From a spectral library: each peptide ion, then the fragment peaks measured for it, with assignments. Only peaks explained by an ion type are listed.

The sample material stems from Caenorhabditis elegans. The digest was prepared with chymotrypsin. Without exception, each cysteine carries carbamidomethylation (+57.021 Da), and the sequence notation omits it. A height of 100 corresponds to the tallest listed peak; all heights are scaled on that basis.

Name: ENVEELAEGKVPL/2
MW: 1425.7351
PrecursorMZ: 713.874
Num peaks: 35
185.128 3 internal-LA
186.124 16 internal-GK
201.087 5 internal-AE
201.123 3 internal-VE-28
215.139 5 internal-EL-28
216.098 4 a2
226.082 15 b2-18
229.118 8 internal-VE
229.155 100 y2
241.082 3 internal-EE-18
243.134 5 internal-EL
244.093 29 b2
259.093 11 internal-EE
285.192 5 internal-GKV
314.171 3 internal-ELA
315.167 7 a3
325.151 15 b3-18
328.223 4 y3
343.161 9 b3
354.166 4 internal-EEL-18
358.161 6 internal-VEE
372.177 4 internal-EEL
386.204 7 internal-AEGK
414.236 10 internal-EGKV
443.215 4 internal-EELA
454.194 9 b4-18
472.205 5 b4
513.342 3 y5
583.236 7 b5-18
601.248 8 b5
696.322 5 b6-18
757.376 3 a7
785.371 3 b7
1180.588 5 b11-18
1198.598 8 b11
Certainty: almost certain